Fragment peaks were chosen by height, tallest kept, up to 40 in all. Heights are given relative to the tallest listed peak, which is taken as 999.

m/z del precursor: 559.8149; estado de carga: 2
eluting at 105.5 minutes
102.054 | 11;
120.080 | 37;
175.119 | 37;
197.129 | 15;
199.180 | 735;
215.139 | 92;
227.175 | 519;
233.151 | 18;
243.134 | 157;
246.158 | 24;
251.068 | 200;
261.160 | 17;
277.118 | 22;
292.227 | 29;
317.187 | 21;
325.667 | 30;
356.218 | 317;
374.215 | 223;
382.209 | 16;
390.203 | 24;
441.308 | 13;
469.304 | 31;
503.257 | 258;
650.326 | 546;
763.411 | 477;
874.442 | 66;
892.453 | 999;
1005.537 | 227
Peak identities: [(175.12, "y1+"), (246.16, "y2+"), (374.22, "y4+"), (503.26, "y5+"), (650.33, "y6+"), (325.67, "y6++"), (763.41, "y7+"), (382.21, "y7++"), (892.45, "y8+"), (1005.54, "y9+"), (227.18, "b2+"), (356.22, "b3+"), (469.30, "b4+"), (874.44, "y8-H2O+"), (199.18, "a2+"), (441.31, "a4+"), (215.14, "LE-CO internal"), (243.13, "LE internal"), (261.16, "LF internal"), (277.12, "FE internal"), (390.20, "ELF internal"), (102.05, "E immonium"), (120.08, "F immonium")]
Peptide: ILELFEGAAR (0.99)
Modifications: none
Elemental formula: C51H83N13O15
Calculated mass: 1117.6132 Da
Matched intensity: 95%
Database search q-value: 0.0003
Protein match: F-BAR domain-containing protein (HPBE_LOCUS9834, A0A3P7ZEG5)

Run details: The sample derives from Heligmosomoides polygyrus bakeri. Recorded for this sample: material: excretory-secretory products; time: L4 stage (6 days post infection). Digestion was done with trypsin. What were the spectra measured on? LTQ Orbitrap Elite.